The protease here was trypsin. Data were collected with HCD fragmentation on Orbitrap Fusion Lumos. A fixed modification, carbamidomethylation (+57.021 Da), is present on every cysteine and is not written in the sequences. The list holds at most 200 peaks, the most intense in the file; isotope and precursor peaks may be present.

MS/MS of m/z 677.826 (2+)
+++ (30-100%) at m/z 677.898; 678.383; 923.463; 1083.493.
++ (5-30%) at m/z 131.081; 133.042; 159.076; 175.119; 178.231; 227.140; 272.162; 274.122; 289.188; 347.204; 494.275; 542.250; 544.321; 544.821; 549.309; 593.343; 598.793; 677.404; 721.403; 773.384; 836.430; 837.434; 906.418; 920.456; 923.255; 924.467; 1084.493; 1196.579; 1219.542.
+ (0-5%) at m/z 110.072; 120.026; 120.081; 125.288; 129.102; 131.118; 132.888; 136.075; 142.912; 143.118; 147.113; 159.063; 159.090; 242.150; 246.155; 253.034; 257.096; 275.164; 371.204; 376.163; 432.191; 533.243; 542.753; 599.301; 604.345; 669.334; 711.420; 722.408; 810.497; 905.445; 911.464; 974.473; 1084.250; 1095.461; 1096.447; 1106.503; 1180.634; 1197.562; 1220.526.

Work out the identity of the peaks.
175.119	y1 +R
246.155	y2 +A
347.204	y3 +T
494.275	y4 +F
593.343	y5 +V
721.403	y6 +Q
836.430	y7 +D
923.463	y8 +S
1083.493	y9 +C
542.250	y9²⁺
1196.579	y10 +L
598.793	y10²⁺
159.076	b2 +SA
272.162	b3 +L
432.191	b4 +C
905.445	y8-H2O
533.243	y9-H2O²⁺
131.081	a2
274.122	int. LC
120.081	imm(F)
133.042	imm(C(cam))
542.753	y9²⁺ isotope
722.408	y6 isotope
837.434	y7 isotope
924.467	y8 isotope
1084.493	y9 isotope

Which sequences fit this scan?
1. SALCSDQVFTAR (0.99)

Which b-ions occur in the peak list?
b2, b3 and b4.

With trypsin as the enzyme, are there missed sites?
None.

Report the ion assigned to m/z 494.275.
You are looking at y4 at m/z 494.275, which corresponds to the last 4 residues (FTAR), charge 1+.

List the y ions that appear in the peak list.
y1, y2, y3, y4, y5, y6, y7, y8, y9 and y10.